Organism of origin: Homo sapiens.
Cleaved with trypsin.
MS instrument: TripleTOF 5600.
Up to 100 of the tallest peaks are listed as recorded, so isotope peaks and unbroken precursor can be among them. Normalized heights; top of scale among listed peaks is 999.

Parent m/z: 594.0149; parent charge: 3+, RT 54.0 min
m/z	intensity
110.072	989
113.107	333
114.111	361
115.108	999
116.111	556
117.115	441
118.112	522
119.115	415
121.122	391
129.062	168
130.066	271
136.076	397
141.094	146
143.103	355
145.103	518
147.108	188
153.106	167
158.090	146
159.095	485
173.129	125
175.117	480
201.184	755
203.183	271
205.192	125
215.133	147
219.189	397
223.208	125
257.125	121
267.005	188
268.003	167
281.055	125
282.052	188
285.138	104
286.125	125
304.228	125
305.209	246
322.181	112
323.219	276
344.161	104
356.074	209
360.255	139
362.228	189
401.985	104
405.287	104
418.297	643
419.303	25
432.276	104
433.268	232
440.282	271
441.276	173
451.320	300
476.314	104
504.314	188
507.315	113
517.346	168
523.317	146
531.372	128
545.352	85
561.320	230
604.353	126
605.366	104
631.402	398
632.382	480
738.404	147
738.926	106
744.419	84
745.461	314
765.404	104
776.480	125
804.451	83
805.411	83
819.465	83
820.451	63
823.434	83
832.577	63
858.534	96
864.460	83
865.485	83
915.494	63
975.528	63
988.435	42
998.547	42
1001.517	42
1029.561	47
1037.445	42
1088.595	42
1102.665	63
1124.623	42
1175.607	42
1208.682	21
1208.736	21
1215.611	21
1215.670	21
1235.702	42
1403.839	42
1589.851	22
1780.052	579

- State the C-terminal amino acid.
  Arginine [R].

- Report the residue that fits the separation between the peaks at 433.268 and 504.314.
  gap=71.046; residue=alanine (A); residue mass=71.037

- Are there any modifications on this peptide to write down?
  Yes (an iTRAQ 8-plex tag on the N-terminus).

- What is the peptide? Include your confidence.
  [+304.2054]-GAAGALLVYDITRR
ID confidence: 99%

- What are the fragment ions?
  115.108 [tag reporter]; 116.111 [tag reporter]; 118.112 [tag reporter]; 175.117 [y1+]; 117.115 [tag reporter]; 119.115 [tag reporter]; 136.076 [Imm-Y]; 121.122 [tag reporter]; 114.111 [tag reporter]; 113.107 [tag reporter]; 745.461 [b6+]; 433.268 [b2+]; 561.320 [b4+]; 362.228 [b1+]; 504.314 [b3+]; 158.090 [y1-NH3+]; 322.181 [y5-NH3++]; 476.314 [a3+]; 858.534 [b7+]; 545.352 [y4+]; 823.434 [y6+]; 1102.665 [b9-H2O+]; 1235.702 [b10+]

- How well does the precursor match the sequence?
  Compared with the calculated m/z (594.0176), the error amounts to -4.5 ppm.

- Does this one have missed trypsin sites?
  No cut occurred after R13, so the count is 1.

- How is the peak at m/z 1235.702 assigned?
  The identity of the m/z 1235.702 peak is b10+: the first 10 residues (GAAGALLVYD), charge 1+.